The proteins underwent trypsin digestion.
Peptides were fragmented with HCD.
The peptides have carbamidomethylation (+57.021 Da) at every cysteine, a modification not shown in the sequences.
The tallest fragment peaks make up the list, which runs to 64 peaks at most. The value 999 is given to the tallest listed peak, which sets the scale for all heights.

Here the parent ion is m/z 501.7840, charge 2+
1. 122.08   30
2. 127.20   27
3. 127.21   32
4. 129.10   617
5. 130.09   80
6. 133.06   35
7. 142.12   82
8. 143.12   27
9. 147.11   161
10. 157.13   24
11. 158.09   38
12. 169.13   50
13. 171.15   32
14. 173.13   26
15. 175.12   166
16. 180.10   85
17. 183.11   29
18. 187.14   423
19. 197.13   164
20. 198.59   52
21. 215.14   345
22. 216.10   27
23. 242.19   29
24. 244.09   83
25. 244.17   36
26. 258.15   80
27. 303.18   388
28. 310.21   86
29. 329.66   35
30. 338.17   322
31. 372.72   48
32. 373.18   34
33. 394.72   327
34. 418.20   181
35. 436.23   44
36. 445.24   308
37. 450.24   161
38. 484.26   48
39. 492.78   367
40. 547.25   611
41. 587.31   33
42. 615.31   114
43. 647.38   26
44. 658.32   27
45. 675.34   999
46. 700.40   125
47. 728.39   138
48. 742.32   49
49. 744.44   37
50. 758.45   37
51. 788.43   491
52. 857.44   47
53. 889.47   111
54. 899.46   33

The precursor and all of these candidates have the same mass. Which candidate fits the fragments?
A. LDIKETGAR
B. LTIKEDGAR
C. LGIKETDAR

Answer: B
Matched b and y ion counts: 5 for A, 11 for B and 3 for C.

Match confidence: firm, 99%
Peak labels:
y1-NH3: 158.09
y1: 175.12
a2: 187.14
b2-H2O: 197.13
b2: 215.14
int IK: 242.19
int DGA: 244.09
int KE: 258.15
y3: 303.18
b3-H2O: 310.21
y6-NH3++: 329.66
y6++: 338.17
y7++: 394.72
y4: 418.20
y8++: 445.24
parent-H2O++: 492.78
y5: 547.25
y6-NH3: 658.32
y6: 675.34
y7: 788.43
y8: 889.47